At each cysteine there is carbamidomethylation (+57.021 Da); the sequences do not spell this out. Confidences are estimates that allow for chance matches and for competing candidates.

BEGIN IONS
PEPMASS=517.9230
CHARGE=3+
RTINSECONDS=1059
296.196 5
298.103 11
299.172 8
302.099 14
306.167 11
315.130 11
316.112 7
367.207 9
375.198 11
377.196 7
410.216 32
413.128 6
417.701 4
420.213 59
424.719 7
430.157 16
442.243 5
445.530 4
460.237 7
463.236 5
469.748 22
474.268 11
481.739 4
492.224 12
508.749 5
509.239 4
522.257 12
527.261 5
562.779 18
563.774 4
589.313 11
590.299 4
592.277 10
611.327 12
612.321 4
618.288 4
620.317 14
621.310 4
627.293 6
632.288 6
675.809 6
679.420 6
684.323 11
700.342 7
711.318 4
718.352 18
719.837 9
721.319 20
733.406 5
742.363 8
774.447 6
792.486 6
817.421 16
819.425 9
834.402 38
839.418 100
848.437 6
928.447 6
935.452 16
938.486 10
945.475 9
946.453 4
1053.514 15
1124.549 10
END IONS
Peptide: LANEADVPMHVAER
How sure: 0.99
Modifications: none
Mass error: -2.5 ppm
Cleavages seen: 11 of 13
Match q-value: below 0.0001
Taxon: Myxococcus xanthus
Peak labels:
- int. EAD-H2O, 298.103
- b3, 299.172
- y5(2+), 306.167
- int. ANE, 315.130
- int. EAD, 316.112
- y3, 375.198
- y7(2+), 420.213
- int. NEAD, 430.157
- y8(2+), 469.748
- y4, 474.268
- y9(2+), 527.261
- y10(2+), 562.779
- y5, 611.327
- y12-NH3(2+), 675.809
- y12(2+), 684.323
- y13(2+), 719.837
- y6, 742.363
- y7, 839.418
- y8, 938.486
- y9, 1053.514
- y10, 1124.549

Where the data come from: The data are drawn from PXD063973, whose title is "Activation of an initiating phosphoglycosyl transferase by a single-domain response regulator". The origin of the sample is Myxococcus xanthus DK 1622. Conditions of this sample: strain: DK1622 background; material: cells. For digestion, trypsin was used. The peptide ions were fragmented by HCD; the mass spectrometer was Orbitrap Exploris 480.